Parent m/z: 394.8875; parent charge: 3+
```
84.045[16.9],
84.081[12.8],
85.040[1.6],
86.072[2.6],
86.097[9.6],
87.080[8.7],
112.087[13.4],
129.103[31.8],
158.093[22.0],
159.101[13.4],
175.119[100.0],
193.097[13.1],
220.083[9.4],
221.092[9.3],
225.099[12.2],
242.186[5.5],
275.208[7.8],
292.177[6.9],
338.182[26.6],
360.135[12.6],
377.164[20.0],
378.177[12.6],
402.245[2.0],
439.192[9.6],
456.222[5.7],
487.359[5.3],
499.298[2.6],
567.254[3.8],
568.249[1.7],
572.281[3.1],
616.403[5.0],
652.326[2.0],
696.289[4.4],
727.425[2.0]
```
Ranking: {"SHDVQEVLKK": 0.90}
Modifications: none; Molecular formula: C51H87N15O17; Error: +0.2 ppm; Species: Mus musculus
Fragment matches:
84.045	imm. E-H2O
84.081	imm. K-NH3
86.097	imm. L/I
129.103	y1-H2O
225.099	b2
275.208	y2
439.192	b4
487.359	y4
567.254	b5
616.403	y5
696.289	b6
727.425	y6-NH3

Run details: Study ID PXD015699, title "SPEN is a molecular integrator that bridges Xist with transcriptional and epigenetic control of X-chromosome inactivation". The sample material stems from Mus musculus. Digested with trypsin. The instrument in this experiment was Q Exactive HF-X; ions were fragmented by HCD.